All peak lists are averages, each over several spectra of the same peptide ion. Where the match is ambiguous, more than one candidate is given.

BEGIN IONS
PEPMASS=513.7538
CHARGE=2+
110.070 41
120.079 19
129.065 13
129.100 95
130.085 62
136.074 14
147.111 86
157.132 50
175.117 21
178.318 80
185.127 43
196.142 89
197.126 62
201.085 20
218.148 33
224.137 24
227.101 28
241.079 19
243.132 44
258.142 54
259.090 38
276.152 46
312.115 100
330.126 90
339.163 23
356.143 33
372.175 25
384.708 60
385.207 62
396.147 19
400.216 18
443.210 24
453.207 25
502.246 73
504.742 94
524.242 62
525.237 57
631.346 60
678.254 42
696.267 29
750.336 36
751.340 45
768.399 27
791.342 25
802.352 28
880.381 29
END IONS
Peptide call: EEHWNLAK 0.99
Formula: C46H67N13O14; Calculated mass: 1025.4930 Da; Matched intensity: 37%; Bond coverage: 5 of 7; Organism: Escherichia coli
Labelled peaks:
imm H: 110.07
y1-H2O+: 129.10
y1-NH3+: 130.09
y1+: 147.11
y2+: 218.15
b2-H2O+: 241.08
b2+: 259.09
y6++: 384.71
b3+: 396.15
p-H2O++: 504.74
y5+: 631.35
b5-H2O+: 678.25
b5+: 696.27
y6+: 768.40
b6-H2O+: 791.34
b7+: 880.38

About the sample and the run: The biological source of the sample is Escherichia coli. Fragmentation | HCD.